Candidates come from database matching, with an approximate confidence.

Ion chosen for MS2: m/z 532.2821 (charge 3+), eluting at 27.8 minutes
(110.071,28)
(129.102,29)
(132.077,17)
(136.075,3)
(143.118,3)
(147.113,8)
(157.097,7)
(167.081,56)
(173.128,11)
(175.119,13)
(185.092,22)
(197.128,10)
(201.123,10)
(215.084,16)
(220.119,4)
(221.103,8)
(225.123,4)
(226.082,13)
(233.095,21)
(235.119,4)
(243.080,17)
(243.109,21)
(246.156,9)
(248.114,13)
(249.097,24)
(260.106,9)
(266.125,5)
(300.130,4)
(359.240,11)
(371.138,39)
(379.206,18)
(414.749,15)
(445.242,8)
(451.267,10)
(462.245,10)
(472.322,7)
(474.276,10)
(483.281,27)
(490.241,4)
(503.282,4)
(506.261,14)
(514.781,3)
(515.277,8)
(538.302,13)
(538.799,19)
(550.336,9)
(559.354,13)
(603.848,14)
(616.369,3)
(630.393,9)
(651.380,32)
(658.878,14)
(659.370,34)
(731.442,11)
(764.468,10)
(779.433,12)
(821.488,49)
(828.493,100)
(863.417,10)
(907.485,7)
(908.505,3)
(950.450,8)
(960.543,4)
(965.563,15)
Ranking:
#1 EMQIQHPTASLIAR - 99%
Molecular formula: C68H115N21O21S | Monoisotopic mass: 1593.8297 Da | Intensity explained: 51% | Cleavages seen: 10 of 13 | Protein's organism: Nezara viridula | Neutral mass: 1593.824 Da | Order not shown by the fragments: E1-Q3, I4-Q5
Interpreted peaks: 828.493 (y8), 371.138 (b3-H2O), 659.370 (y12-NH3++), 110.071 (immonium H), 483.281 (y9++), 233.095 (a2), 538.799 (y10-NH3++), 379.206 (internal IQH), 243.080 (b2-H2O), 965.563 (y9), 414.749 (y8++), 658.878 (y12-H2O++), 603.848 (y11++), 559.354 (y5), 175.119 (y1), 538.302 (y10-H2O++), 359.240 (y3), 173.128 (internal SL-CO), 731.442 (y7), 201.123 (internal SL), 474.276 (y9-H2O++), 630.393 (y6), 246.156 (y2), 260.106 (internal MQ), 472.322 (y4), 266.125 (internal QH), 235.119 (internal HP)

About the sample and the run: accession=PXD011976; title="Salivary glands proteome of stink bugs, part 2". This one is from Nezara viridula. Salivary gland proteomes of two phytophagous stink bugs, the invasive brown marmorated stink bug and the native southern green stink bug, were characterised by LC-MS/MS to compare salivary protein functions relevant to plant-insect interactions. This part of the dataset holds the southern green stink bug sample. Experimental condition: material: salivary glands; sex and stage: mature female; extract: soluble protein extract, trypsin digest. Protein cleavage by trypsin. Instrument = Q Exactive Plus.